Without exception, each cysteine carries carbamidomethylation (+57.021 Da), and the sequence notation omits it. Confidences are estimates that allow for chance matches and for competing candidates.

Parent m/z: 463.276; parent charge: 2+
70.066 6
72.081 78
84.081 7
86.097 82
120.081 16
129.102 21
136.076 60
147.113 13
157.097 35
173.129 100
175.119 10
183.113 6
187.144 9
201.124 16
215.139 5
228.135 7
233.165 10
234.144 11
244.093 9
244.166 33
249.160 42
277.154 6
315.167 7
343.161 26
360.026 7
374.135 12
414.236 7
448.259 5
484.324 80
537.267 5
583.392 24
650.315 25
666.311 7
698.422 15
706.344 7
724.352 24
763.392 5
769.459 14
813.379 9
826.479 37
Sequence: VGADVPIVR
Reliability: confident, 99%
Modifications: none | Calculated mass: 924.5393 Da | Matched intensity: 50% | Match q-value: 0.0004 | Order not fixed by the main ion series: P6-V8
Interpreted peaks: 70.066 [immonium P]; 72.081 [immonium V]; 86.097 [immonium L/I]; 129.102 [a2]; 157.097 [b2]; 175.119 [y1]; 228.135 [b3]; 244.093 [internal-GAD]; 315.167 [a4]; 343.161 [b4]; 484.324 [y4]; 583.392 [y5]; 698.422 [y6]; 769.459 [y7]; 826.479 [y8]

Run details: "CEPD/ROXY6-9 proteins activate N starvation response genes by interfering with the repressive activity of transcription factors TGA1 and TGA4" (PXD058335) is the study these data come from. The sample was sourced from Arabidopsis thaliana. Sample conditions: strain: Col-0; material: root; treatment: biotin 150 µM, 1 h; extract: streptavidin pull-down of biotinylated proteins. Digestion: trypsin. The peptides were measured on Q Exactive HF. Fragment m/z values are singly charged equivalents where a charge could be assigned, and as recorded otherwise.